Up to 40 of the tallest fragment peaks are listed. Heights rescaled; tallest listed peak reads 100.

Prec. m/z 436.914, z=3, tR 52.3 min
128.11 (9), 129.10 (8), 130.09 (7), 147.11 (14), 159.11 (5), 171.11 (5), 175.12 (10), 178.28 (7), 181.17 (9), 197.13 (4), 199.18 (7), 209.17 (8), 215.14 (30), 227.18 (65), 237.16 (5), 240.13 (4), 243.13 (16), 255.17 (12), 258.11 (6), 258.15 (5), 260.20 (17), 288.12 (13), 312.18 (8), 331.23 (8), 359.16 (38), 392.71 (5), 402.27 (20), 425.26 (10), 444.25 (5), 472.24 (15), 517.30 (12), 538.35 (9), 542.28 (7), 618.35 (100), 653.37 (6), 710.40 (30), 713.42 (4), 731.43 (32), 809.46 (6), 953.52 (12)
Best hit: LEIGSVGDIIHR - about even; or LELGSVGDIIHR - about even
These differ only by I and L, which have the same mass.
Precursor neutral mass: 1307.720 Da
Assignments (best match):
128.11 9 ?
129.10 8 ?
130.09 7 ?
147.11 14 ?
159.11 5 ?
171.11 5 ?
175.12 10 y1
178.28 7 ?
181.17 9 ?
197.13 4 ?
199.18 7 ?
209.17 8 ?
215.14 30 a2
227.18 65 ?
237.16 5 ?
240.13 4 int IGS-H2O
243.13 16 b2
255.17 12 ?
258.11 6 ?
258.15 5 int IGS
260.20 17 ?
288.12 13 ?
312.18 8 y2
331.23 8 ?
359.16 38 int SVGD
392.71 5 ?
402.27 20 ?
425.26 10 y3
444.25 5 ?
472.24 15 ?
517.30 12 ?
538.35 9 y4
542.28 7 ?
618.35 100 ?
653.37 6 y5
710.40 30 y6
713.42 4 ?
731.43 32 ?
809.46 6 y7
953.52 12 y9

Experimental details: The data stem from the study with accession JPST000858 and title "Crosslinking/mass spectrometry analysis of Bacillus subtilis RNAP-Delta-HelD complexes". Recorded for this sample: organism: Bacillus subtilis; material: purified RNA polymerase complex; genotype: RNAP from helD and rpoE (delta) deletion strain; treatment: none (RNAP alone); extract: SEC-enriched crosslinked peptides; fraction: SEC fraction 10. Peptides were produced with trypsin as the protease. Instrument: Orbitrap Fusion Lumos.